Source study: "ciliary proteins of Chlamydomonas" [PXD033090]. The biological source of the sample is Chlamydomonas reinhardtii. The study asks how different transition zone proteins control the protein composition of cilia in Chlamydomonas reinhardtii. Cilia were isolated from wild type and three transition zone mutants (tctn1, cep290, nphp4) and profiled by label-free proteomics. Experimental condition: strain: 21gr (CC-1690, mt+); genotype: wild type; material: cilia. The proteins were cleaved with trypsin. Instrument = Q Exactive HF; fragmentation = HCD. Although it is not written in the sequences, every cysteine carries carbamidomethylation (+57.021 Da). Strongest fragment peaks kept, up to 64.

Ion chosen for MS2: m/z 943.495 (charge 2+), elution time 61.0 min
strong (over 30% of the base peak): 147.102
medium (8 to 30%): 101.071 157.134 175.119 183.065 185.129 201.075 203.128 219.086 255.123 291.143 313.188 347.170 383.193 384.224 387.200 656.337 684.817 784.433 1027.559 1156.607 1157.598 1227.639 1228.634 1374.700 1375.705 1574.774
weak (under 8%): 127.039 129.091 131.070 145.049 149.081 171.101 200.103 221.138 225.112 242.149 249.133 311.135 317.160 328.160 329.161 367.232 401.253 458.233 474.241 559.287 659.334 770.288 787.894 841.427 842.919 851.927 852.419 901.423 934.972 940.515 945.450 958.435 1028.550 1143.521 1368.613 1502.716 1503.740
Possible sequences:
#1 AIQAQFAESGVKPTAPDR	99%
Mods: none | Formula: C82H132N24O27 | Theoretical neutral mass: 1884.9694 Da | Protein: Cilia- and flagella-associated protein 69 ARM repeats domain-containing protein (CHLRE_03g168200v5, A0A2K3DWV9) | Residues: 990-1007 | Organism: Chlamydomonas reinhardtii | Order not shown by the fragments: A1-I2, G10-V11, P16-D17
Assignments: y1 at 175.119 | y3 at 387.200 | y4 at 458.233 | y5 at 559.287 | y6 at 656.337 | y7 at 784.433 | y9 at 940.515 | y10 at 1027.559 | y11 at 1156.607 | y12 at 1227.639 | y13 at 1374.700 | b2 at 185.129 | b3 at 313.188 | b4 at 384.224 | y16-NH3 2+ at 842.919 | b8-H2O at 841.427 | a2 at 157.134 | prec-NH3 2+ at 934.972 | int QAQ at 328.160 | int AQF at 347.170 | imm(Q) at 101.071 | y12 isotope at 1228.634 | y13 isotope at 1375.705